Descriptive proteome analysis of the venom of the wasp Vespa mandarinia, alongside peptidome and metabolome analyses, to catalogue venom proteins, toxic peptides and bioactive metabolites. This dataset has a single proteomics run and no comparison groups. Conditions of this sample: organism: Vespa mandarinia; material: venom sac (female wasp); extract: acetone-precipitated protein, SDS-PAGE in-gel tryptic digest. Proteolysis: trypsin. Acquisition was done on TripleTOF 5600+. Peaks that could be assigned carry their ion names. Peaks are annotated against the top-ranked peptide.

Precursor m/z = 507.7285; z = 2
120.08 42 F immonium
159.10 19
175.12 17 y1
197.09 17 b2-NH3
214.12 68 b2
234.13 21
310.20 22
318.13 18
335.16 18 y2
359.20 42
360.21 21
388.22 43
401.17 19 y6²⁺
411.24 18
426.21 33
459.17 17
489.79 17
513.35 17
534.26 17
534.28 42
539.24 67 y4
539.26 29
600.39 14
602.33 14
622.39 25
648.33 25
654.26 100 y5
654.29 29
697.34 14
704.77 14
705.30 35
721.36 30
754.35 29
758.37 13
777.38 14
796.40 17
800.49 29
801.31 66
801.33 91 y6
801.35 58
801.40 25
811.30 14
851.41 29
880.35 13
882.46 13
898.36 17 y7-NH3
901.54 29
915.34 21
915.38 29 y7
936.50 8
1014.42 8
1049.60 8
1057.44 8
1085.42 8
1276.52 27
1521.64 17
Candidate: VNFDGFC(+57.02)R (prob. 0.90)
PTMs: carbamidomethylation on C7
Monoisotopic mass: 1013.4389 Da
Precursor mass error: +3.5 ppm
Explained intensity: 32%
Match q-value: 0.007
Residues the ladder does not order: G5-F6